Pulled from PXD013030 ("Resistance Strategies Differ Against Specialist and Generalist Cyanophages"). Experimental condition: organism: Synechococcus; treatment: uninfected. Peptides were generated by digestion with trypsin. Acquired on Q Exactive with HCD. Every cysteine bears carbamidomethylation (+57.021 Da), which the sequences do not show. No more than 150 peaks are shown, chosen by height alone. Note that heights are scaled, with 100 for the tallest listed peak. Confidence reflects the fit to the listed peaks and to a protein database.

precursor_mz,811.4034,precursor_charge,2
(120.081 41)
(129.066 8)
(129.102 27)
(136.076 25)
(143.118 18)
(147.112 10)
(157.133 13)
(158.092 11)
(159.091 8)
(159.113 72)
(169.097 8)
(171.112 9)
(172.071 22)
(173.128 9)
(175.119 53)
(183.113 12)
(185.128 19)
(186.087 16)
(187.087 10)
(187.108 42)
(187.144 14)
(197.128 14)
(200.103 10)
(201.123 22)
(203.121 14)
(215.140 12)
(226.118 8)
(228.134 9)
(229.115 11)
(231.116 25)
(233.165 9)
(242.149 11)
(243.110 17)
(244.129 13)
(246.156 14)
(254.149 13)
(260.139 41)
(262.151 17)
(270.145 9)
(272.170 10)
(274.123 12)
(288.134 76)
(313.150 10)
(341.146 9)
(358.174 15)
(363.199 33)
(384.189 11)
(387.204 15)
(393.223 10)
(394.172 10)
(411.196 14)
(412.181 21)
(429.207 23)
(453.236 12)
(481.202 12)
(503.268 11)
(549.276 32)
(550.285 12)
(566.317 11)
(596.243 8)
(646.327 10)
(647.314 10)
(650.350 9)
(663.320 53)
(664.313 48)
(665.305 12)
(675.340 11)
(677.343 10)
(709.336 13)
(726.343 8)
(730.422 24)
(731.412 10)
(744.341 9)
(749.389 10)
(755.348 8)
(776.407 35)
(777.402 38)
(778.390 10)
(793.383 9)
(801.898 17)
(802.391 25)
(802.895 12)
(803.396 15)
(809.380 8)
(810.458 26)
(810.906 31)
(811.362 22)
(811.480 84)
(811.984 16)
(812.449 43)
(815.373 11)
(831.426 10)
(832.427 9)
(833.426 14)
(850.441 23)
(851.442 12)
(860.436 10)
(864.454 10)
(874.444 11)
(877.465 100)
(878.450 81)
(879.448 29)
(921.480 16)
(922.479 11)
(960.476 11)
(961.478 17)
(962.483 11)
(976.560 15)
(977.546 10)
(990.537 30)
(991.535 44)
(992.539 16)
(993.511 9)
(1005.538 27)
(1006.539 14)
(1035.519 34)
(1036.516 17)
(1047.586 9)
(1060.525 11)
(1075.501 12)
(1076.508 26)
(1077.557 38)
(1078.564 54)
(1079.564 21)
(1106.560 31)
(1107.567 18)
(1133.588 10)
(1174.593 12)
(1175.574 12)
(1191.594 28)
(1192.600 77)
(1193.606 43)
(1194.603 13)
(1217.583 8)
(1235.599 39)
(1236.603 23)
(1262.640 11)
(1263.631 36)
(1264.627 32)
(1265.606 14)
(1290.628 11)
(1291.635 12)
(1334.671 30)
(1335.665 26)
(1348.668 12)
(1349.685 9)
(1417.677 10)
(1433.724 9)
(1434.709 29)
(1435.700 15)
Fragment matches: 288.134 b2, 175.119 y1, 260.139 a2, 120.081 imm(F), 1235.599 y11, 1035.519 y9, 1106.560 y10, 1334.671 y12, 1335.665 y12 isotope, 802.391 precursor-H2O++, 1236.603 y11 isotope, 850.441 y7, 1107.567 y10 isotope, 1036.516 y9 isotope, 921.480 y8, 358.174 internal ANAT, 803.396 precursor-H2O++ 2nd isotope, 387.204 b3, 246.156 y2, 802.895 precursor-H2O++ isotope, 851.442 y7 isotope, 922.479 y8 isotope, 158.092 y1-NH3, 393.223 y3, 749.389 y6, 1217.583 y11-H2O, 159.091 imm(W)
Peptide candidates:
  TWVEANATQEVFAR | high
Mods: none
Molecular formula: C72H108N20O23
Precursor error: +1.6 ppm
Intensity explained: 21%
Bonds covered: 10 of 13
Observed mass: 1620.792 Da
Order taken from the database: T1-W2, Q9-V11